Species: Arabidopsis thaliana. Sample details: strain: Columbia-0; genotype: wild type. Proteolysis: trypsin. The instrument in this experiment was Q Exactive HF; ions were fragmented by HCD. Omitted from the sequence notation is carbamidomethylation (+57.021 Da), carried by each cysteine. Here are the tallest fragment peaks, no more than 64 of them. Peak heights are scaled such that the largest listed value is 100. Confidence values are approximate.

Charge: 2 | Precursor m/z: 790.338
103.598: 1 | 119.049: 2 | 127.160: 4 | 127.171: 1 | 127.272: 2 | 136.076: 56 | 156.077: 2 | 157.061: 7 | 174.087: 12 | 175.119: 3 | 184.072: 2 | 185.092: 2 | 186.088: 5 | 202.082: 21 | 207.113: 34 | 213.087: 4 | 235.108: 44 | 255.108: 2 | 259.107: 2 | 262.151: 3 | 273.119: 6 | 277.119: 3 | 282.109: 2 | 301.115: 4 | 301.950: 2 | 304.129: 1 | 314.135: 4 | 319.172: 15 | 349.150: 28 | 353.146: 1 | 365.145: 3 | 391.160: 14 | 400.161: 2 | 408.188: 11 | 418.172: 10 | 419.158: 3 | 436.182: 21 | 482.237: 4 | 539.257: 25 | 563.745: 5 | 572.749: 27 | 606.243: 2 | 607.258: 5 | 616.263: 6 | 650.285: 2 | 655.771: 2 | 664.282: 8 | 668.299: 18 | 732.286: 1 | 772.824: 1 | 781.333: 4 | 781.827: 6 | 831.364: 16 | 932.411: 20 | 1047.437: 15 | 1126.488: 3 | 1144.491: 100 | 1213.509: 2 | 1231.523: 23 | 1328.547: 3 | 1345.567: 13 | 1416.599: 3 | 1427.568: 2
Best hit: YANSPDTYEGYGSR - 99%
Molecular formula: C68H94N18O26
Theoretical neutral mass: 1578.6587 Da
Intensity explained: 91%
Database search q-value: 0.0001
Precursor neutral mass: 1578.661 Da
Peak annotations:
y1 175.119
y2 262.151
y3 319.172
y4 482.237
y5 539.257
y6 668.299
y7 831.364
y8 932.411
y9 1047.437
y10 1144.491
y10²⁺ 572.749
y11 1231.523
y11²⁺ 616.263
y12 1345.567
y13 1416.599
b2 235.108
b3 349.150
b4 436.182
y6-H2O 650.285
y10-H2O 1126.488
y10-H2O²⁺ 563.745
y11-H2O 1213.509
y11-H2O²⁺ 607.258
y12-NH3 1328.547
y12-H2O²⁺ 664.282
b4-H2O 418.172
b4-NH3 419.158
b7-NH3 732.286
a2 207.113
a4 408.188
prec-H2O²⁺ 781.333
prec-NH3²⁺ 781.827
internal-NS-CO 174.087
internal-NS-H2O 184.072
internal-SP 185.092
internal-AN 186.088
internal-NS 202.082
internal-PD 213.087
internal-ANS-H2O 255.108
internal-ANS 273.119
internal-PDT 314.135
internal-GYGS 365.145
internal-PDTYE 606.243
Y immonium 136.076